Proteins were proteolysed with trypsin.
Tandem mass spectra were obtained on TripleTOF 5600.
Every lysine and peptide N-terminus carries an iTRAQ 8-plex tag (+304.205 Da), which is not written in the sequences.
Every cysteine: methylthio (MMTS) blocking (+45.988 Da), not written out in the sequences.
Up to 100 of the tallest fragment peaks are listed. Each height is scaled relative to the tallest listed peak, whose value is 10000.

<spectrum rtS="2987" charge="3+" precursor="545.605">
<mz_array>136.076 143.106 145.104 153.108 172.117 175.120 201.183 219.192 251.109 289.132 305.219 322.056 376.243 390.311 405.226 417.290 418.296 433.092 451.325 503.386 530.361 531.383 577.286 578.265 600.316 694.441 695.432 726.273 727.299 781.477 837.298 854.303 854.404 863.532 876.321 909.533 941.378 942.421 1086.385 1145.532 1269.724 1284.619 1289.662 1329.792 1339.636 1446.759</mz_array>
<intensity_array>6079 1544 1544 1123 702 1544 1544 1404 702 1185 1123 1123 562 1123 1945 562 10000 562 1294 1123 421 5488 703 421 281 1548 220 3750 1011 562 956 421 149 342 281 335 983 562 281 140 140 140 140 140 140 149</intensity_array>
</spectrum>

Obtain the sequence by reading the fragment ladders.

Precursor m/z 545.605, charge 3+, neutral mass 1633.793 Da.

y ions: C-terminus first, starting mass water plus a proton (19.018):
y1 175.120: +156.102 = R
y3 405.226: +230.106 = a gap, perhaps E + T, or M + V
y5 577.286: +172.060 = a gap, perhaps D + G
y6 726.273: +148.987 = C(+45.99)
y8 941.378: +215.105 = a gap, perhaps N + T, or Q + S
Remaining mass between the last y ion and MH+: 693.42 = a stretch of undetermined residues

b series | from N-terminus | start H+ (1.007):
b1 418.296: +417.289 = L/I with the terminal +304.21
b2 531.383: +113.087 = L/I
b3 694.441: +163.058 = Y
b4 781.477: +87.036 = S
b5 909.533: +128.056 = Q

The steps fix LLYSQC<172.060><230.106>R, where a mass stands for residues that they leave open. L = Leu or Ile.

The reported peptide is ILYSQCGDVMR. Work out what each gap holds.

172.060 = GD (calculated 172.048)
230.106 = VM (calculated 230.109)
The peptide's calculated mass is 1633.793 Da.

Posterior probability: 99%
Peak assignments:
imm Y	136.076
y1	175.120
y2-17	289.132
y3	405.226
b1	418.296
a2	503.386
b2	531.383
y5	577.286
b3	694.441
y6	726.273
b4	781.477
y7-17	837.298
b5	909.533
y8	941.378